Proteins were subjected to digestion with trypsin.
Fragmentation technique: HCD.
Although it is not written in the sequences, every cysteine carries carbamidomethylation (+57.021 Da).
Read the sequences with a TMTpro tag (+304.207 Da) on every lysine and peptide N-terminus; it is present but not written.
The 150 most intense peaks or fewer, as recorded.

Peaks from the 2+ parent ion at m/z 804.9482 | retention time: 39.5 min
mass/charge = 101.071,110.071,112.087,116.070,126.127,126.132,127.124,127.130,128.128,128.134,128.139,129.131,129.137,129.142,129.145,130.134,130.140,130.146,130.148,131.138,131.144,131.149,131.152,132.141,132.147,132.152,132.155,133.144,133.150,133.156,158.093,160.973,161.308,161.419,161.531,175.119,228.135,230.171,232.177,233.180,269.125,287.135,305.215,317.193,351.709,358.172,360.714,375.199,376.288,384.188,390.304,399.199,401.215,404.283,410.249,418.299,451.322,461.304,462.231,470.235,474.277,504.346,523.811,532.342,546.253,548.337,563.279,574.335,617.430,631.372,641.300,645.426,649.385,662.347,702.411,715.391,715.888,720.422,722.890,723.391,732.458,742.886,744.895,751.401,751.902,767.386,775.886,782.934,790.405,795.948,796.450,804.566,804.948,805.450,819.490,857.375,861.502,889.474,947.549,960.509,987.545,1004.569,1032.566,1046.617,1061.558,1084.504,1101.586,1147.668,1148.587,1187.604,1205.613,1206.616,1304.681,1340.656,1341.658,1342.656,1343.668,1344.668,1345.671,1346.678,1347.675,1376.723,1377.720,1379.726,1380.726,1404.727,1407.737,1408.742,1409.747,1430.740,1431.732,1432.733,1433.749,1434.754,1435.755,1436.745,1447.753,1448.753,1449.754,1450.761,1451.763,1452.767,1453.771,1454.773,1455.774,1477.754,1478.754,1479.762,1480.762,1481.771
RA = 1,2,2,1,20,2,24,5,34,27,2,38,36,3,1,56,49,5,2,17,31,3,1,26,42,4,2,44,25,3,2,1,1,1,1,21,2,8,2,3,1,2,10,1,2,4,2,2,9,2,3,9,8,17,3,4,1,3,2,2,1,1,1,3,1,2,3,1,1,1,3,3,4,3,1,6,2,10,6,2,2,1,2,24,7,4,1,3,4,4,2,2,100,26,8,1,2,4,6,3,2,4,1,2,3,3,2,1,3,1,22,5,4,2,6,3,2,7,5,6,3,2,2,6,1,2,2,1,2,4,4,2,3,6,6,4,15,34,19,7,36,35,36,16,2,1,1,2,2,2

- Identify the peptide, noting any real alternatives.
  1. VGSTAVQVTSAER - firm

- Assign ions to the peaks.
  101.071 (immonium Q) | 112.087 (immonium R-NH3) | 126.127 (reporter ion) | 126.132 (reporter ion) | 127.124 (reporter ion) | 127.130 (reporter ion) | 128.128 (reporter ion) | 128.134 (reporter ion) | 128.139 (reporter ion) | 129.131 (reporter ion) | 129.137 (reporter ion) | 129.142 (reporter ion) | 129.145 (reporter ion) | 130.134 (reporter ion) | 130.140 (reporter ion) | 130.146 (reporter ion) | 130.148 (reporter ion) | 131.138 (reporter ion) | 131.144 (reporter ion) | 131.149 (reporter ion) | 131.152 (reporter ion) | 132.141 (reporter ion) | 132.147 (reporter ion) | 132.152 (reporter ion) | 132.155 (reporter ion) | 133.144 (reporter ion) | 133.150 (reporter ion) | 133.156 (reporter ion) | 158.093 (y(1)-NH3) | 175.119 (y(1)) | 287.135 (y(2)-NH3) | 305.215 (intact tag) | 358.172 (y(3)-NH3) | 375.199 (y(3)) | 376.288 (a(1)) | 404.283 (b(1)) | 461.304 (b(2)) | 462.231 (y(4)) | 546.253 (y(5)-NH3) | 548.337 (b(3)) | 563.279 (y(5)) | 631.372 (b(4)-H2O) | 649.385 (b(4)) | 662.347 (y(6)) | 702.411 (b(5)-H2O) | 720.422 (b(5)) | 790.405 (y(7)) | 795.948 (p-H2O++) | 796.450 (p-H2O++ isotope) | 804.948 (p++) | 805.450 (p++ isotope) | 819.490 (b(6)) | 889.474 (y(8)) | 947.549 (b(7)) | 960.509 (y(9)) | 1046.617 (b(8)) | 1061.558 (y(10)) | 1147.668 (b(9)) | 1148.587 (y(11)) | 1187.604 (y(12)-H2O) | 1205.613 (y(12)) | 1206.616 (y(12) isotope)

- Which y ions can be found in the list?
  y1, y3, y4, y5, y6, y7, y8, y9, y10, y11 and y12.

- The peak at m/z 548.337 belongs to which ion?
  It is b(3) at m/z 548.337: the first 3 residues (VGS), charge 1+.

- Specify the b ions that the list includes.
  b1, b2, b3, b4, b5, b6, b7, b8 and b9.